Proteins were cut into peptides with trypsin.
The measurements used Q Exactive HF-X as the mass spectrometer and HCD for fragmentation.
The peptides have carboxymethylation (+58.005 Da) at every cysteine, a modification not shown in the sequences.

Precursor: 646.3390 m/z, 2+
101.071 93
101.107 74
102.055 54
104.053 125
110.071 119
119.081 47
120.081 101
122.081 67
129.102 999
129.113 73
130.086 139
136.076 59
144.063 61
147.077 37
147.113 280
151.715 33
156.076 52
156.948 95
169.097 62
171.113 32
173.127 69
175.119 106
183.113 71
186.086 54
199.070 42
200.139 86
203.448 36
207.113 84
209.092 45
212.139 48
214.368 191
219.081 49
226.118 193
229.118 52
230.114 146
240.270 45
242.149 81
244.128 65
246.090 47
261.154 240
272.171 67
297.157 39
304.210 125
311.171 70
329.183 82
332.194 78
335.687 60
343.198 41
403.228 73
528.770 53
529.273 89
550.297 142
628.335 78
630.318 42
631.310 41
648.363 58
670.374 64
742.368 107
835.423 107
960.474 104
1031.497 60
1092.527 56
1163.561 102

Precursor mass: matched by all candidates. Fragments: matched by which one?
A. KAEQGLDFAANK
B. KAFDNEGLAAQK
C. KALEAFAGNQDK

A: KAEQGLDFAANK.

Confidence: almost certain
Labelled peaks: 101.071 is immonium Q, 101.107 is a1, 102.055 is immonium E, 120.081 is immonium F, 129.102 is y1-H2O, 130.086 is y1-NH3, 147.113 is y1, 183.113 is b2-NH3, 200.139 is b2, 244.128 is y2-NH3, 261.154 is y2, 311.171 is b3-H2O, 329.183 is b3, 332.194 is y3, 403.228 is y4, 550.297 is y5, 742.368 is b7, 835.423 is y8, 960.474 is b9, 1031.497 is b10, 1092.527 is y10, 1163.561 is y11